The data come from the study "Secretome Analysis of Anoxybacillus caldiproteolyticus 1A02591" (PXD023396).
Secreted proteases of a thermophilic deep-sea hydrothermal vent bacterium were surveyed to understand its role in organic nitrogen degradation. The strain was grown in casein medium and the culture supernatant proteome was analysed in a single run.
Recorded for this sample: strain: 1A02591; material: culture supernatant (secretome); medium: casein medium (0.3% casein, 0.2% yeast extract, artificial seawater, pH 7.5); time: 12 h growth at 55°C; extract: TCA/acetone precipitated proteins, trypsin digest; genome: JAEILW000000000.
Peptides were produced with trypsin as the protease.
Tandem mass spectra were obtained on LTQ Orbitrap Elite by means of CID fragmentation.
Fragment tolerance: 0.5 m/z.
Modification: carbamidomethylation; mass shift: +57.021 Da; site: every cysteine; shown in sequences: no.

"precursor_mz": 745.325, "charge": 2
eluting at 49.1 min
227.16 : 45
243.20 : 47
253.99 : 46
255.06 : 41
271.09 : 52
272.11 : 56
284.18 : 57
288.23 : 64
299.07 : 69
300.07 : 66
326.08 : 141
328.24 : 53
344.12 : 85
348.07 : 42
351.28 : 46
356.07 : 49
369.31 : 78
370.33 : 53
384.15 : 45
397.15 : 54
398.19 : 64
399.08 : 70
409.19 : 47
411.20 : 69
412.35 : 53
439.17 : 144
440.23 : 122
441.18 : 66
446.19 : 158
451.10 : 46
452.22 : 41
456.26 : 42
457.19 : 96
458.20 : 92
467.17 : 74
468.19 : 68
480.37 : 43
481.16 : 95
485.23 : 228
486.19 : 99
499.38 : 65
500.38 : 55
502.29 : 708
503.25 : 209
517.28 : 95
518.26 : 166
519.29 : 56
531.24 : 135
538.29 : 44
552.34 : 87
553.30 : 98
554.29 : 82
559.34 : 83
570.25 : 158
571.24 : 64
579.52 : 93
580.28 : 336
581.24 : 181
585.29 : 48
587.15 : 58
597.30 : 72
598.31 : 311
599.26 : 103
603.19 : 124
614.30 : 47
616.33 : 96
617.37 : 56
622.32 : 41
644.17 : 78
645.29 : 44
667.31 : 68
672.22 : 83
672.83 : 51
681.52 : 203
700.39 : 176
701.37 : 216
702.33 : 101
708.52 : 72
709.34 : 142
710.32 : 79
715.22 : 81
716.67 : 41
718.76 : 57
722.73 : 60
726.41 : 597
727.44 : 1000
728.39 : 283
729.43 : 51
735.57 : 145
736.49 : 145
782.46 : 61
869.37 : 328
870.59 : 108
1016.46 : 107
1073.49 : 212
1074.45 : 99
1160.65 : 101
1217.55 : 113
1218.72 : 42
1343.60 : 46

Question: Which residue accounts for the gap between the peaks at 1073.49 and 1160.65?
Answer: Gap 87.16: serine (S), residue mass 87.03.

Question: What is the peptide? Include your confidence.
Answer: GAGSGSGFSDEEYVK (0.99)

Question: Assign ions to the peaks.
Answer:
ion	m/z
b6-H2O	399.08
y3	409.19
b7-H2O	456.26
y4	538.29
b8-H2O	603.19
y5	667.31
y13 2+	681.52
y6	782.46
y7	869.37
y8	1016.46
y9	1073.49
y9 iso1	1074.45
y10	1160.65
y11	1217.55
y11 iso1	1218.72

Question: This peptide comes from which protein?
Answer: Alanine dehydrogenase (HNR31_000555, A0A7W0BXA1), residues 38 to 52.